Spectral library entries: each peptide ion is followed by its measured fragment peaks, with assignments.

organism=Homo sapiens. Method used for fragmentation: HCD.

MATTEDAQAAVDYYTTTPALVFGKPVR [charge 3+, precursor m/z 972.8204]
203.084   148 <b2>, 282.181   47 <int PAL>, 304.131   105 <b3>, 346.122   53 <int TED>, 369.159   51, 371.239   194 <y3>, 385.168   47, 386.165   54 <int DAQA>, 387.167   130 <b4-H2O>, 447.171   59 <int TTED>,
488.317   93, 498.204   58, 516.211   66 <b5-H2O>, 518.206   54, 542.335   130 <y10++>, 556.271   49, 556.355   116 <y5>, 649.251   56 <b6>, 693.908   60 <y13++>, 702.273   74 <b7-H2O>,
703.421   260 <y6>, 802.492   127 <y7>, 830.332   46 <b8-H2O>, 848.348   66 <b8>, 857.472   70, 901.372   48 <b9-H2O>, 914.484   131 <y16++>, 915.576   56 <y8>, 919.382   55 <b9>, 951.596   98,
964.018   102 <y17++>, 983.010   54, 986.614   47 <y9>, 999.536   148 <y18++>, 1000.038   198 <y18++ 13C>, 1008.615   185, 1035.063   149 <y19++>, 1083.663   999 <y10>, 1090.566   71 <y20-NH3++>, 1099.087   100 <y20++>,
1100.072   87, 1109.668   97, 1134.600   87 <y21++>, 1184.714   197 <y11>, 1192.112   102 <y22++>, 1207.603   58, 1208.100   100, 1210.715   136, 1256.630   62 <y23++>, 1285.764   249 <y12>,
1287.751   78, 1307.665   119, 1357.682   52 <y25++>, 1386.808   291 <y13>, 1455.742   56, 1487.808   85, 1488.836   72, 1549.869   174 <y14>, 1574.838   65, 1712.893   70,
1713.916   105, 1827.995   100, 1828.965   123, 1928.043   47
Confidence: 99%

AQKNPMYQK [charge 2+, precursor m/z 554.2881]
110.072   66, 129.094   39, 129.103   871 <y1-H2O>, 130.087   130 <y1-NH3>, 136.077   151 <imm. Y>, 147.114   239 <y1>, 153.103   35, 155.083   35, 166.051   125, 175.120   140,
183.078   358 <b2-NH3>, 191.084   35, 200.104   344 <b2>, 208.109   70, 212.104   58 <int NP>, 221.142   37, 222.125   54, 226.120   56, 229.102   153 <int PM>, 239.152   221,
240.136   260, 243.148   37 <int KN>, 257.163   201 <y2-H2O>, 258.146   177 <y2-NH3>, 272.173   41, 275.173   101 <y2>, 284.011   45, 292.131   65 <int YQ>, 343.145   120 <int NPM>, 362.187   42,
382.710   54, 392.166   125 <int PMY>, 403.203   64, 407.206   34, 425.218   39 <b4-NH3>, 438.239   327 <y3>, 442.247   263 <b4>, 479.242   35, 498.282   40, 506.209   41 <int NPMY>,
509.765   59, 514.750   109, 520.224   99 <int PMYQ>, 523.261   667, 537.317   107, 569.280   50 <y4>, 580.800   34, 634.302   62, 635.298   35, 649.308   59 <y5-NH3>,
666.333   999 <y5>, 668.337   67, 758.318   38, 762.366   133, 763.357   109 <y6-NH3>, 764.408   160, 780.374   466 <y6>, 799.336   34, 816.385   35 <b7-NH3>, 821.433   186,
833.406   46 <b7>, 908.473   411 <y7>, 944.444   43 <b8-NH3>, 1099.186   35
Confidence: 99%